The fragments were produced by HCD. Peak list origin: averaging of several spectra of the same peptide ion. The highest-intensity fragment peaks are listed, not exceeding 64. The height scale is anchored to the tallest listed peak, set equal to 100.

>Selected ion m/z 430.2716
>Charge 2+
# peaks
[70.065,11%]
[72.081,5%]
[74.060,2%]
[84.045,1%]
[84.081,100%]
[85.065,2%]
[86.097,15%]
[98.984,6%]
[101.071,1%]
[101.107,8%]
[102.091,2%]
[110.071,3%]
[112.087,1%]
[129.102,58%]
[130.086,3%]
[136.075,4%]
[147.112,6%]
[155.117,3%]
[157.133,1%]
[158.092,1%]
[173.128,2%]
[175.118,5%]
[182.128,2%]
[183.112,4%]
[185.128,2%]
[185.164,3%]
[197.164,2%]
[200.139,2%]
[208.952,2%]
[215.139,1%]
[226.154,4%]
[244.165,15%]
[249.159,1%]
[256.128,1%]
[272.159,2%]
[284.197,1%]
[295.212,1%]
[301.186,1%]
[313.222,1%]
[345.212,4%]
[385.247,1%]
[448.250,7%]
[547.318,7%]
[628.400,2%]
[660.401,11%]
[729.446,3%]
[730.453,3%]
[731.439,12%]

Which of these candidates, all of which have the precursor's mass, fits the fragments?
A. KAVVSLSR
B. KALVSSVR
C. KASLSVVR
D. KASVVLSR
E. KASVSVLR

Answer: B (KALVSSVR). Matched b and y fragment ions: 4 for A, 7 for B, 4 for C, 4 for D and 4 for E.

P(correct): 99%
Fragment annotation:
72.081	immonium V
84.081	immonium K-NH3
86.097	immonium L/I
101.107	a1
112.087	immonium R-NH3
158.092	y1-NH3
175.118	y1
182.128	b2-H2O
183.112	b2-NH3
200.139	b2
284.197	ALV internal
295.212	b3-H2O
313.222	b3
448.250	y4
547.318	y5
660.401	y6
731.439	y7